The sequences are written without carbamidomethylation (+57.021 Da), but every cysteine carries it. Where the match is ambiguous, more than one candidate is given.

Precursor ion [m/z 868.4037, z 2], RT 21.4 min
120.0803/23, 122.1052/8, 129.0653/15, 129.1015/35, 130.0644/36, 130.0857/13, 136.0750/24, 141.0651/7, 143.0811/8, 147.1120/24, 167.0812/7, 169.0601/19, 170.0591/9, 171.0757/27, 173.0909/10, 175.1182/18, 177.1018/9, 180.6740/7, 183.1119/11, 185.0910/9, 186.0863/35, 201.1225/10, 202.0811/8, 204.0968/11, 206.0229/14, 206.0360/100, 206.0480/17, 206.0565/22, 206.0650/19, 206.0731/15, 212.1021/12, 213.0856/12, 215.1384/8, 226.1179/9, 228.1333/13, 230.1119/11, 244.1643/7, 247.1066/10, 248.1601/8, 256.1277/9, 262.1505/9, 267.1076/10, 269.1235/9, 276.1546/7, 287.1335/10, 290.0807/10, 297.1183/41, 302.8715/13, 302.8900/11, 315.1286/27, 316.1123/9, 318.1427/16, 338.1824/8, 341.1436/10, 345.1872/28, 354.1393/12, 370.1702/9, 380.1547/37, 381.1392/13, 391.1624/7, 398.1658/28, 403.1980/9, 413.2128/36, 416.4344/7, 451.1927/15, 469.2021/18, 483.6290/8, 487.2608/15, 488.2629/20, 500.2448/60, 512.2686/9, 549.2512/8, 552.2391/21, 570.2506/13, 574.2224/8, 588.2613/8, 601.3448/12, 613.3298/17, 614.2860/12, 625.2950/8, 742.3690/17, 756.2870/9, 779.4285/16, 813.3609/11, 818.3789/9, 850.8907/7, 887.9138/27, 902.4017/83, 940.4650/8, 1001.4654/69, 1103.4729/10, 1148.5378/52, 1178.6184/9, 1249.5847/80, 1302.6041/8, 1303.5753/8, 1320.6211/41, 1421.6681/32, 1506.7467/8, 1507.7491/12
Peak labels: {"147.1120": "y1", "276.1546": "y2", "413.2128": "y3", "500.2448": "y4", "613.3298": "y5", "742.3690": "y6", "902.4017": "y7", "1001.4654": "y8", "1148.5378": "y9", "1249.5847": "y10", "625.2950": "y10++", "1320.6211": "y11", "1421.6681": "y12", "315.1286": "b3", "588.2613": "b6", "129.1015": "y1-H2O", "130.0857": "y1-NH3", "1302.6041": "y11-H2O", "169.0601": "b2-H2O", "297.1183": "b3-H2O", "398.1658": "b4-H2O", "469.2021": "b5-H2O", "570.2506": "b6-H2O", "287.1335": "a3", "173.0909": "int. TA", "183.1119": "int. LS-H2O", "186.0863": "int. GQ", "201.1225": "int. LS", "212.1021": "int. QT-H2O", "230.1119": "int. QT", "267.1076": "int. HE", "290.0807": "int. CE", "338.1824": "int. LSH", "354.1393": "int. SHE", "120.0803": "immonium F"}
Best hit: EGQTATFVCELSHEK
Estimated confidence: 90%
Modified residues: only the fixed ones; Precursor mass error: +2.6 ppm; Intensity explained: 50%; Cleavages seen: 12 of 14; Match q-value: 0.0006; Source protein: Titin (Ttn, A2ASS6); Position in protein: 13376-13390; Measured neutral mass: 1734.793 Da; Order taken from the database: E1-Q3

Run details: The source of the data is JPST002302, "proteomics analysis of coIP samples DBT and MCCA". In terms of species, the sample is from Mus musculus. The digestion used trypsin. The fragmentation method was HCD, and the measurements were made on Q Exactive.